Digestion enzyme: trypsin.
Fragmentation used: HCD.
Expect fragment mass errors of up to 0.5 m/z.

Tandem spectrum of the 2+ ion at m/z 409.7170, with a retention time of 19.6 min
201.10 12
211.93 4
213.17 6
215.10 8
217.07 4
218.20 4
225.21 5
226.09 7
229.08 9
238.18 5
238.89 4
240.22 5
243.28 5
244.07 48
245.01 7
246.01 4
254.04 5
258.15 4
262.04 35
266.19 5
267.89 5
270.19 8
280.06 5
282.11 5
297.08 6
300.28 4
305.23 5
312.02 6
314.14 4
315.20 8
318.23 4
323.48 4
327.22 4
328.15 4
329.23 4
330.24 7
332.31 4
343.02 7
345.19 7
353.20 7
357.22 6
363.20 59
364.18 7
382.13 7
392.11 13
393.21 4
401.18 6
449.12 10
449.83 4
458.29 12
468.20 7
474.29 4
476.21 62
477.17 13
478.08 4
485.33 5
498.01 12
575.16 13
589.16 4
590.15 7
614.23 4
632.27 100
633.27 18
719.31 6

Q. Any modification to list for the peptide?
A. No.

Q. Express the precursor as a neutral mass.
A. It is 817.419 Da, since (m/z − 1.00728) × 2 gives that value.

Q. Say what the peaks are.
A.
262.04,y2 +DK
363.20,y3 +T
476.21,y4 +I
575.16,y5 +V
632.27,y6 +G
244.07,b3 +DAG
343.02,b4 +V
458.29,y4-H2O
614.23,y6-H2O
226.09,b3-H2O
364.18,y3 M+1
477.17,y4 M+1
633.27,y6 M+1

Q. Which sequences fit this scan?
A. DAGVITDK
How sure: very high, 99%